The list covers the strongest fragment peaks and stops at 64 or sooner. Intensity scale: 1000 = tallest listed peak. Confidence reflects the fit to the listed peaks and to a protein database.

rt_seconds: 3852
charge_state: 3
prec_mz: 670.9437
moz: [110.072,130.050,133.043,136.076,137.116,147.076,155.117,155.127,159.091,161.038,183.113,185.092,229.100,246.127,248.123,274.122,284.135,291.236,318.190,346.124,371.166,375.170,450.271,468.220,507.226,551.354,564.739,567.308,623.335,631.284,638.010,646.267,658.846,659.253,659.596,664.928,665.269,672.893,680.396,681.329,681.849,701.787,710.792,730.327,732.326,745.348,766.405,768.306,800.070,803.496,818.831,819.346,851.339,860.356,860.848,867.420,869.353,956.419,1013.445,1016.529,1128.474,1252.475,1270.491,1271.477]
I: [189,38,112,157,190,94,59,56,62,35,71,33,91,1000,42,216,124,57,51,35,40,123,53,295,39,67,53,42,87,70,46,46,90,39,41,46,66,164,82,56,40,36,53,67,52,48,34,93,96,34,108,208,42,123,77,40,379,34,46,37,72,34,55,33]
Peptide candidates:
1. C(cam)LTTDEYDGHSTYPSHQ: very high, 99%
Chemical formula: C84H119N23O33S; Matched intensity: 60%; Cleavages seen: 14 of 16; Organism: Homo sapiens; Observed mass: 2009.809 Da; Order not shown by the fragments: C1-L2, H10-S11
Explained peaks: 147.076: y1 | 284.135: y2 | 371.166: y3 | 468.220: y4 | 631.284: y5 | 732.326: y6 | 956.419: y8 | 1013.445: y9 | 507.226: y9^2 | 1128.474: y10 | 564.739: y10^2 | 646.267: y11^2 | 710.792: y12^2 | 768.306: y13^2 | 818.831: y14^2 | 869.353: y15^2 | 274.122: b2 | 375.170: b3 | 130.050: y1-NH3 | 701.787: y12-H2O^2 | 860.848: y15-NH3^2 | 133.043: a1 | 246.127: a2 | 665.269: parent-NH3^3 | 185.092: PS internal | 346.124: TDE internal | 110.072: immonium H | 136.076: immonium Y

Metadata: Sample species: Homo sapiens. Sample conditions: material: prostate tissue, FFPE radical prostatectomy; extract: whole cell protein extract, FASP digest; method: super-SILAC spike-in, SAX fractionation, Q Exactive. Fragmentation mode: HCD.